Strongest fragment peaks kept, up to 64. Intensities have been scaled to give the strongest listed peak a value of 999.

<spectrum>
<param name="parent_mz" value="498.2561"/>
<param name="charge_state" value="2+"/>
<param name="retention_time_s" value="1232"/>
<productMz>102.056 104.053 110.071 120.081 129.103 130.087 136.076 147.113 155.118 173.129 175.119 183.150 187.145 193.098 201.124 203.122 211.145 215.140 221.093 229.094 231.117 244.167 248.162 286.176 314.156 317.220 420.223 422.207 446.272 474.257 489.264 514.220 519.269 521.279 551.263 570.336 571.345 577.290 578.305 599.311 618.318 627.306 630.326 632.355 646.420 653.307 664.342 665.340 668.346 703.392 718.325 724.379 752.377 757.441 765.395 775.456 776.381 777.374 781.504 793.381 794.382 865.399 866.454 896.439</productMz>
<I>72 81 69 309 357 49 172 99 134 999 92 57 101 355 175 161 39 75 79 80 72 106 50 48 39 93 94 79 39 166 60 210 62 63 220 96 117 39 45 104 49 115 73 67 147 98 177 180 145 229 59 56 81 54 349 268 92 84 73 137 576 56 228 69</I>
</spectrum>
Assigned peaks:
175.119 y(1)+ +R
420.223 y(4)+ +GTS
551.263 y(5)+ +M
664.342 y(6)+ +I
765.395 y(7)+ +T
896.439 y(8)+ +M
231.117 b(2)+ +VM
314.156 b(3)-H2O+
203.122 a(2)+
104.053 imm. M
Top candidate: VMTIMGTSR - 0.99
Precursor error: +3.7 ppm
Backbone bonds with an ion: 6 of 8
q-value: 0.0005
Precursor neutral mass: 994.498 Da
Order not shown by the fragments: G6-S8

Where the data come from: Organisms in this study: Nitratidesulfovibrio vulgaris str. Hildenborough and Methanococcus maripaludis S2. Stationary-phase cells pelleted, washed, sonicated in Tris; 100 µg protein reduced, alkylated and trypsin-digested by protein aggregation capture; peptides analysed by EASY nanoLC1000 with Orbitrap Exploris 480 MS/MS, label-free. Recorded for this sample: material: whole cells; medium: CCMA medium, anaerobic, 37 °C; time: stationary phase. The peptides come from proteins digested with trypsin. The spectra come from Orbitrap Exploris 480, and fragmentation was by HCD.